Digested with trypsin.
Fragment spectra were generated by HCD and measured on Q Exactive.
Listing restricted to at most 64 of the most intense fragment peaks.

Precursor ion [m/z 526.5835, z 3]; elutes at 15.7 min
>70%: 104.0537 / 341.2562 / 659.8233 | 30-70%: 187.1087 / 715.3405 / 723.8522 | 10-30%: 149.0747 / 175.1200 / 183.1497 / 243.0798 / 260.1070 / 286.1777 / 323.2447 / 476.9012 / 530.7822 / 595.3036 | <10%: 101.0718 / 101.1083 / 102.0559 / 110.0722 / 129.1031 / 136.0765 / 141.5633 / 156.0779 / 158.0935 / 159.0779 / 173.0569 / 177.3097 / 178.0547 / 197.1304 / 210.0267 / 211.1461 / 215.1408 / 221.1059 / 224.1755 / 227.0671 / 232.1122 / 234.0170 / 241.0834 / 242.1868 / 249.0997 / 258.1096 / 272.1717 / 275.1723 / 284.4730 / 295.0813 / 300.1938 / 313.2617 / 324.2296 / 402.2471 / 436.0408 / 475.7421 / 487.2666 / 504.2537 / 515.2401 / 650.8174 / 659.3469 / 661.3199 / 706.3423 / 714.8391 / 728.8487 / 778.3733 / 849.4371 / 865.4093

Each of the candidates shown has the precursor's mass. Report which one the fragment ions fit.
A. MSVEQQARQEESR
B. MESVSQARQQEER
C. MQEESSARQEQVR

C

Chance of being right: 99%
Fragment assignments:
101.0718 immonium Q
102.0559 immonium E
104.0537 immonium M
158.0935 y1-NH3
159.0779 SA internal
175.1200 y1
232.1122 a2
243.0798 b2-NH3
258.1096 QE internal
260.1070 b2
402.2471 y3
487.2666 y8++
530.7822 y9++
595.3036 y10++
650.8174 y11-H2O++
659.3469 y5
659.8233 y11++
714.8391 y12-H2O++
715.3405 y12-NH3++
723.8522 y12++